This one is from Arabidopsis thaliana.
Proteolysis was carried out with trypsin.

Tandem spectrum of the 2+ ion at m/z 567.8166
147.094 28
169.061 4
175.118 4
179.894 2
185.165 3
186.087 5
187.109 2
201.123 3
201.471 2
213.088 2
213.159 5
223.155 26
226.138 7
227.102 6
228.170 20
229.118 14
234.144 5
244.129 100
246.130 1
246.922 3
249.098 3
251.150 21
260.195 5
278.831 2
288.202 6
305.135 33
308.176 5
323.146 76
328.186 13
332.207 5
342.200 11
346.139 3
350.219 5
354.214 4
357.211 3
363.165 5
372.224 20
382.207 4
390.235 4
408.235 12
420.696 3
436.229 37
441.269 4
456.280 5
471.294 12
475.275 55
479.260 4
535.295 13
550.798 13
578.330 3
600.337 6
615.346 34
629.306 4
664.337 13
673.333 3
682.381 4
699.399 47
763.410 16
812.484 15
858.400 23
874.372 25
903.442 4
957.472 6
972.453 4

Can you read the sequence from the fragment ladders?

The precursor, m/z 567.8166 with charge state 2+, has neutral mass 1133.619 Da.

The y series goes from the C-terminus, and its starting value is water plus a proton (19.018):
y2 244.129: +225.111 = possibly P + Q
y3 372.224: +128.095 = K
y4 471.294: +99.070 = V
y5 600.337: +129.043 = E
y6 699.399: +99.062 = V
y7 812.484: +113.085 = L/I
Interval from the last y ion to the full peptide (MH+): 322.14 = unidentified residues

b series, read from the N-terminus, beginning at a proton (1.007):
b2 186.087: +185.080 = possibly A + N, or G + Q
b3 323.146: +137.059 = H
b4 436.229: +113.083 = L/I
b5 535.295: +99.066 = V
b6 664.337: +129.042 = E
b7 763.410: +99.073 = V
Gap from the last b ion to MH+ - H2O: 353.21 = unidentified residues

Partial sequence: [185.080 Da]HLVEVK[225.111 Da]. Leu and Ile weigh the same, so both are written L.

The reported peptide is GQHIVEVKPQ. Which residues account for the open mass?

The gap of 185.080 is GQ, calculated 185.080.
The gap of 225.111 is PQ, calculated 225.111.
Total: 1133.619 Da calculated, 1133.619 Da from the precursor.

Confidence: 0.99
Fragment assignments: 169.061 (b2-NH3+) | 185.165 (int(IV-CO)) | 186.087 (b2+) | 201.123 (int(VE-CO)) | 213.159 (int(IV)) | 223.155 (int(HI-CO)) | 227.102 (y2-NH3+) | 228.170 (int(VK)) | 229.118 (int(VE)) | 244.129 (y2+) | 251.150 (int(HI)) | 305.135 (b3-H2O+) | 323.146 (b3+) | 328.186 (int(VEV)) | 342.200 (int(IVE)) | 350.219 (int(HIV)) | 354.214 (y3-H2O+) | 357.211 (int(EVK)) | 372.224 (y3+) | 382.207 (b7++) | 408.235 (a4+) | 436.229 (b4+) | 441.269 (int(IVEV)) | 456.280 (int(VEVK)) | 471.294 (y4+) | 475.275 (y8++) | 479.260 (int(HIVE)) | 535.295 (b5+) | 600.337 (y5+) | 664.337 (b6+) | 682.381 (y6-NH3+) | 699.399 (y6+) | 763.410 (b7+) | 812.484 (y7+)